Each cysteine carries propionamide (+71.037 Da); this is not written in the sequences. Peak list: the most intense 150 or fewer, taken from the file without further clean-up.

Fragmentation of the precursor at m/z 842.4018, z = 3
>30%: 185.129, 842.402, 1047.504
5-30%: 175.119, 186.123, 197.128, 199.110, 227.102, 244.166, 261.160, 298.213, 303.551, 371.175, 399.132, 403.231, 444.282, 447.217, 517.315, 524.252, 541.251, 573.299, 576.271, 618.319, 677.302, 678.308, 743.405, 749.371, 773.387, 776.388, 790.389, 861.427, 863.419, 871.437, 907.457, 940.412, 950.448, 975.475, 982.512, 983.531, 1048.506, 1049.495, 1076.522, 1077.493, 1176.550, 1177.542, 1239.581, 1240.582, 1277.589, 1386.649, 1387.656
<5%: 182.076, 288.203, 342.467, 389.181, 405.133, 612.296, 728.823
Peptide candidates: {"LASGETIAAFCLTEPSSGSDAASIR": "highly likely"}
Modified residues: only the fixed ones
Monoisotopic mass: 2524.2115 Da
Error: -11.1 ppm
Cleavages seen: 10 of 24
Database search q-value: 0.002
Protein match: Very long-chain specific acyl-CoA dehydrogenase, mitochondrial (ACADVL, P48818)
Position in protein: 205-229
Species: Bos taurus
Order not fixed by the main ion series: L1-A2, S3-L12, G18-D20, A21-S23
Annotated peaks: y11 = 1047.504, b2 = 185.129, y11 13C = 1048.506, y11^2 = 524.252, int(IAAF) = 403.231, y8 = 776.388, y19-17^2 = 975.475, int(EP) = 227.102, y10 = 950.448, y13 = 1277.589, y9 = 863.419, a3 = 244.166, y1 = 175.119, y12 = 1176.550, y5 = 517.315, y2 = 288.203

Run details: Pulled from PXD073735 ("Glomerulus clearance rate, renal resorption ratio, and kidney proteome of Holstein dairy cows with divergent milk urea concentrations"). The analysed material came from Bos taurus. Recorded for this sample: strain: German Holstein; material: kidney cortex and medulla; medium: total mixed ration, 15% crude protein. The digest was prepared with trypsin. Source instrument: Q Exactive HF.